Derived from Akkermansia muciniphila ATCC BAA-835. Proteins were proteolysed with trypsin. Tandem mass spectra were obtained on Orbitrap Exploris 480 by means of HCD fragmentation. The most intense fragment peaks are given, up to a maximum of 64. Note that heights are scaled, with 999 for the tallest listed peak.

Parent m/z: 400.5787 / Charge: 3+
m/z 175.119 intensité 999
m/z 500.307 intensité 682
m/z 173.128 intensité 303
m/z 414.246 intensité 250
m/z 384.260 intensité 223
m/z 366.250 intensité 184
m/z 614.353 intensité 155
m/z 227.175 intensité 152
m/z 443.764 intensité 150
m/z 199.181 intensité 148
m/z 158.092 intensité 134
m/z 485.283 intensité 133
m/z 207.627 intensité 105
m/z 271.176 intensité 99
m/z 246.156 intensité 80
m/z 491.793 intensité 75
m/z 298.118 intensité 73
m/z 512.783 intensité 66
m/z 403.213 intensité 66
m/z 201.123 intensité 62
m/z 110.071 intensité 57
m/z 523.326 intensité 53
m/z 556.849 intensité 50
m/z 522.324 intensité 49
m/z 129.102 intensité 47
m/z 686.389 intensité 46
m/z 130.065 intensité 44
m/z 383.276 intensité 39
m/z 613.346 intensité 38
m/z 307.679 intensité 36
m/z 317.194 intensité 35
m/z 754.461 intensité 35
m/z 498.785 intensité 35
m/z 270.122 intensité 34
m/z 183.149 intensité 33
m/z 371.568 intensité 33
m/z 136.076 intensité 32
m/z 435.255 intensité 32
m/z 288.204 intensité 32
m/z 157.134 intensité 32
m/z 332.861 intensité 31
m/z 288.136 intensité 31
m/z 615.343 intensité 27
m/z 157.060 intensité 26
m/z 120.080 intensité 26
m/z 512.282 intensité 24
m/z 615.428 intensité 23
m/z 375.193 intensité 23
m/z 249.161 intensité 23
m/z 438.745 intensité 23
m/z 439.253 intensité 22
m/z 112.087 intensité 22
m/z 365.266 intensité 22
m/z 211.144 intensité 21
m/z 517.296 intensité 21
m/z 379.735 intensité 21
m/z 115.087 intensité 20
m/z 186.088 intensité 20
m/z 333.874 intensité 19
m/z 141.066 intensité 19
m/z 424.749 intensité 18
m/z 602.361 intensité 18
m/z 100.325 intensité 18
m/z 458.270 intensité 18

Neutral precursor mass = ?
1198.714 Da, where the mass equals 3 times (m/z − 1.00728).

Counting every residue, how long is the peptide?
Length: 10 residues.

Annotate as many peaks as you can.
y1 at 175.119 | y2 at 246.156 | y5 at 602.361 | y6++ at 379.735 | y7++ at 443.764 | y8++ at 500.307 | y8+++ at 333.874 | y9++ at 556.849 | y9+++ at 371.568 | b2 at 201.123 | y1-NH3 at 158.092 | y4-H2O at 485.283 | y7-NH3++ at 435.255 | y8-NH3++ at 491.793 | a2 at 173.128 | LL-CO internal at 199.181 | LL internal at 227.175 | Imm-R-NH3 at 112.087

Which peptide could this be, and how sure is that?
SLLQRVKEAR
Confidence in the match: 99%